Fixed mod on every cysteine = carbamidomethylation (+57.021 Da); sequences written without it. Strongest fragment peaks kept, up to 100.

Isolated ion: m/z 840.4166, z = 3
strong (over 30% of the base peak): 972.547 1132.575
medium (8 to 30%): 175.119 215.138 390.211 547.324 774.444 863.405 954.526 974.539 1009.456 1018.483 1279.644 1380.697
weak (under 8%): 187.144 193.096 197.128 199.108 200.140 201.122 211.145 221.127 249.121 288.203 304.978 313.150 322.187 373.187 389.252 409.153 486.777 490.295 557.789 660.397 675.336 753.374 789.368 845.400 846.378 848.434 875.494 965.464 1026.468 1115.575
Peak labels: 175.119: y1, 288.203: y2, 389.252: y3, 490.295: y4, 547.324: y5, 660.397: y6, 774.444: y7, 875.494: y8, 972.547: y9, 486.777: y9++, 1132.575: y10, 1279.644: y11, 1380.697: y12, 390.211: b3, 863.405: b8, 1026.468: b9, 322.187: y6-NH3++, 954.526: y9-H2O, 557.789: y10-H2O++, 848.434: y15-H2O++, 373.187: b3-NH3, 789.368: b7-NH3, 845.400: b8-H2O, 846.378: b8-NH3, 187.144: int. LT-CO, 197.128: int. LT-H2O, 199.108: int. PT, 215.138: int. LT, 221.127: int. TF-CO, 249.121: int. TF, 313.150: int. PTN, 409.153: int. TFC
Suggested sequence: FAK[Carbamyl]MDGLGYLTFCPTNLGTTLR
Posterior probability: 85%
Competing matches: [Carbamyl]-FAKMDGLGYLTFCPTNLGTTLR (5%)
The peaks do not settle the modification site.
Modifications: carbamylation on K3; Monoisotopic mass: 2518.2349 Da; Precursor mass error: -2.7 ppm; Bonds covered: 15 of 21; From protein: Arginine kinase (DPMN_045310, A0A9D4I1A3); Order not fixed by the main ion series: F1-K3, M4-G8

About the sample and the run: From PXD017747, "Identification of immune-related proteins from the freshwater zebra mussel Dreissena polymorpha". The biological material was derived from Dreissena polymorpha. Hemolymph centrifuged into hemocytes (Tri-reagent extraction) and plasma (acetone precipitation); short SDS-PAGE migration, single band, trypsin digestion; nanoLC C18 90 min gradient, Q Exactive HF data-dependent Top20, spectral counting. The peptides result from digestion with trypsin. Acquisition was done on Q Exactive HF.